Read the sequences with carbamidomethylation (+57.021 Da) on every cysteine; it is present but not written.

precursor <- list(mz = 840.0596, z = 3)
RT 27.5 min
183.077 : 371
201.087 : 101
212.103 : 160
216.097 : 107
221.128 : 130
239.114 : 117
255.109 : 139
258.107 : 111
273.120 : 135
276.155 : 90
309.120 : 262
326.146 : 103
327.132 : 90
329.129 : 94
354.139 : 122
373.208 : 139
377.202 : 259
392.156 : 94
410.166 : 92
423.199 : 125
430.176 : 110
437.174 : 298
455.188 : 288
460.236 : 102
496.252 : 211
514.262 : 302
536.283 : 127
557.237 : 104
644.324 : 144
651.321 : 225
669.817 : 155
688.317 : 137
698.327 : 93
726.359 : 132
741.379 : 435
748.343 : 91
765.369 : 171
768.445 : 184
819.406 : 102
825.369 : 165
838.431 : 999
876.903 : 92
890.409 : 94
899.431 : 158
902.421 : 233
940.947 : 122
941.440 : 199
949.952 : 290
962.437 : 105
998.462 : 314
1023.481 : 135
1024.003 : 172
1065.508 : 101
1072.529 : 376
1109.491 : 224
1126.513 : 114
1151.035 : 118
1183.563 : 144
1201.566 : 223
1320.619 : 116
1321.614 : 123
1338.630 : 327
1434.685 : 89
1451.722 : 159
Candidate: EAGNTFTCSVLHEGLHNHHTEK
Certainty: confident, 99%
PTMs: only the fixed ones | Calculated mass: 2517.1455 Da | Cleavages seen: 16 of 21 | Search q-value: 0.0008
Matched peaks: 1072.529 -> y9; 183.077 -> b2-H2O; 1338.630 -> y11; 514.262 -> y4; 949.952 -> y16²⁺; 455.188 -> b5-H2O; 377.202 -> y3; 902.421 -> y7; 651.321 -> y5; 1201.566 -> y10; 496.252 -> y4-H2O; 941.440 -> y16-NH3²⁺; 765.369 -> y6; 1451.722 -> y12; 899.431 -> y15²⁺; 669.817 -> y11²⁺; 1183.563 -> y10-H2O; 255.109 -> int(GNT-H2O); 1023.481 -> y17²⁺; 273.120 -> int(GNT); 726.359 -> y12²⁺; 1321.614 -> y11-NH3; 940.947 -> y16-H2O²⁺; 354.139 -> b4-H2O; 1151.035 -> y20-NH3²⁺; 239.114 -> int(HT); 1320.619 -> y11-H2O; 258.107 -> b3; 216.097 -> int(NT); 819.406 -> y14²⁺; 201.087 -> b2; 748.343 -> y6-NH3; 276.155 -> y2; 1434.685 -> y12-NH3

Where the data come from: Enzymatic digestion was performed using trypsin. Mass spectrometer: Q Exactive. Fragmentation method: HCD.